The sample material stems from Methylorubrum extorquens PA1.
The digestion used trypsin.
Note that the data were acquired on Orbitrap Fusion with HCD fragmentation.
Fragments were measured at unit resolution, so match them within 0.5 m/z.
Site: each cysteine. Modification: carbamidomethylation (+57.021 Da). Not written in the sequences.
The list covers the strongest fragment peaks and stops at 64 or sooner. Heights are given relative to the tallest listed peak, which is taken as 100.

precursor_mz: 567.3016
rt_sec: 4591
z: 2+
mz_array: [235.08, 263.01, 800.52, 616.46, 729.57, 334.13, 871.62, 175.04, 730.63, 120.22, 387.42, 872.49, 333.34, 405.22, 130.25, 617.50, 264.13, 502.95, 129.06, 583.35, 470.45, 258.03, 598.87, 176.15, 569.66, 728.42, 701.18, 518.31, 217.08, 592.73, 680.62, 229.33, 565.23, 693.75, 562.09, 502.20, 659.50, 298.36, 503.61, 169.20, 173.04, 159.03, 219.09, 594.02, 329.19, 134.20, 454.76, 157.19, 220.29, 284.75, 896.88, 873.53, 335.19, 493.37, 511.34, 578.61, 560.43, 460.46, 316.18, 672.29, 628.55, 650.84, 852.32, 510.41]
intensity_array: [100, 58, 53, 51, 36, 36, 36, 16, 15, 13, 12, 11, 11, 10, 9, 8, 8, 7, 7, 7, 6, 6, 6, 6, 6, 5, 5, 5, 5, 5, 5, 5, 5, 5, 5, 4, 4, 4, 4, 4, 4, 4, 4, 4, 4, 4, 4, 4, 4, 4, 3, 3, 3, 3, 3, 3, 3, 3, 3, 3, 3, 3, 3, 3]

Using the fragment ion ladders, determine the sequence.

Precursor m/z 567.3016, charge 2+, neutral mass 1132.589 Da.

y ions in order from the C-terminus, measured from water plus a proton (19.018):
y1 175.04: +156.02 = R
y3 387.42: +212.38 = a gap that may be D + P, or L/I + V (this step gives no order)
y4 502.20: +114.78 = D
y5 616.46: +114.26 = N
y6 729.57: +113.11 = L/I
y7 800.52: +70.95 = A
y8 871.62: +71.10 = A
From the final y ion to the whole peptide (MH+): 261.98 = a gap that may be D + F, or D + M(+15.99), or M + M, or V + Y (this step gives no order)

Starting from a proton (1.007), the b series reads from the N-terminus:
b2 263.01: +262.00 = a gap that may be D + F, or D + M(+15.99), or M + M, or V + Y (this step gives no order)
b3 334.13: +71.12 = A
b4 405.22: +71.09 = A
b5 518.31: +113.09 = L/I

Combined: [262.00 Da]AALND[212.38 Da]R. These steps give only the mass of each gap. Each L may be isoleucine.

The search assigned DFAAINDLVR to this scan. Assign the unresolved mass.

DF accounts for the 262.00 gap (calc. 262.095).
LV accounts for the 212.38 gap (calc. 212.152).
Calculated mass 1132.588 Da; observed 1132.589 Da.

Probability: 0.99
Fragment matches: 120.22 -> imm. F, 157.19 -> y1-18, 175.04 -> y1, 235.08 -> a2, 263.01 -> b2, 316.18 -> b3-18, 334.13 -> b3, 387.42 -> y3, 405.22 -> b4, 502.20 -> y4, 518.31 -> b5, 616.46 -> y5, 617.50 -> y5 13C, 729.57 -> y6, 730.63 -> y6 13C, 800.52 -> y7, 871.62 -> y8, 872.49 -> y8 13C